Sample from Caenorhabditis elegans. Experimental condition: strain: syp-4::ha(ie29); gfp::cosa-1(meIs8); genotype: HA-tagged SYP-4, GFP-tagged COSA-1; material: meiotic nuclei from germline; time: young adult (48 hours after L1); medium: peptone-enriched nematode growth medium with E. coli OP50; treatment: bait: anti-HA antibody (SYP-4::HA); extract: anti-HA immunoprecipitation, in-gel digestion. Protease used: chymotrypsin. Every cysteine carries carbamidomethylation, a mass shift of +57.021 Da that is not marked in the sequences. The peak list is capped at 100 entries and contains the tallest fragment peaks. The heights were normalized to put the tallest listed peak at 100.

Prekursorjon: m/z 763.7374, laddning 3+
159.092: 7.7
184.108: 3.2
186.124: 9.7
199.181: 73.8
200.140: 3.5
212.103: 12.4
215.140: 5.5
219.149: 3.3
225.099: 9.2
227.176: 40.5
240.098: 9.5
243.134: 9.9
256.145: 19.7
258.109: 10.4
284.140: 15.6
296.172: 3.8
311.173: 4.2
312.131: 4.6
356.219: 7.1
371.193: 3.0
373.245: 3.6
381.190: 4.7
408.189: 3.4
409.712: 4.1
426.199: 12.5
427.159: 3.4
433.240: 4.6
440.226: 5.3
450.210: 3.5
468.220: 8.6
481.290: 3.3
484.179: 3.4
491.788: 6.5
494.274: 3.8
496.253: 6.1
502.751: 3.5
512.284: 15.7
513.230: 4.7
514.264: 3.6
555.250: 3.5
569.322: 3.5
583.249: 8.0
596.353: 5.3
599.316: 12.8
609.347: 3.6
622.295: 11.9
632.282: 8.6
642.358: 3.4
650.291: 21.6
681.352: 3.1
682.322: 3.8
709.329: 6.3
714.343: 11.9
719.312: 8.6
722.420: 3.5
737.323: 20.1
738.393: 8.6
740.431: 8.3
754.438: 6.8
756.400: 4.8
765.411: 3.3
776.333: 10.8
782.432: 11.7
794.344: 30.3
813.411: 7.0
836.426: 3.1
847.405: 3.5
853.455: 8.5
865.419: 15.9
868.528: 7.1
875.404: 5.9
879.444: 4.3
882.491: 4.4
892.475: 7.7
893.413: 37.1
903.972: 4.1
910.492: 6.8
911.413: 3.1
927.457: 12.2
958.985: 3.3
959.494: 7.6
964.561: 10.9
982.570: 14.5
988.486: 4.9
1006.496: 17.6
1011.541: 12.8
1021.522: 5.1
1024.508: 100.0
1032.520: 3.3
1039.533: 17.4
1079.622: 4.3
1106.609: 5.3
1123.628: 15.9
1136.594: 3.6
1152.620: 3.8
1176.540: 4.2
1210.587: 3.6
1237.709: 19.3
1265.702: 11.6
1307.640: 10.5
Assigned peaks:
y5	512.284
y6	599.316
y7	714.343
y8	813.411
y9	927.457
y10	1024.508
y11	1210.587
y12	1307.640
b2	227.176
b3	356.219
b7	740.431
b8	868.528
b9	982.570
b9++	491.788
b10	1079.622
b11	1265.702
y5-H2O	494.274
y10-H2O	1006.496
y18-NH3++	958.985
b7-H2O	722.420
b9-H2O	964.561
a2	199.181
a11	1237.709
internal NP-CO	184.108
internal GK	186.124
internal KA	200.140
internal NP	212.103
internal LE-CO	215.140
internal SH	225.099
internal EQ-H2O	240.098
internal LE	243.134
internal PW-CO	256.145
internal EQ	258.109
internal PW	284.140
internal PNV	311.173
internal SHS	312.131
internal LEQ	371.193
internal PWP	381.190
internal PNVD	426.199
internal DSHS	427.159
internal PNVDS	513.230
internal PNVDSH	650.291
internal PWPNVD	709.329
immonium W	159.092
y18-NH3++ isotope	959.494
Suggested sequence: LLEQGKAKNPWPNVDSHSGVL
Conf.: 99%
Modified residues: none | Calculated monoisotopic mass: 2288.1913 Da | Precursor error: -0.4 ppm | Share of listed intensity explained: 60% | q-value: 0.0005 | From protein: Probable citrate synthase, mitochondrial (cts-1, P34575) | Position in protein: 390-410 | Taxon: Caenorhabditis elegans | Termini: one end was not made by the enzyme | Residues the ladder does not order: Q4-A7, H17-L21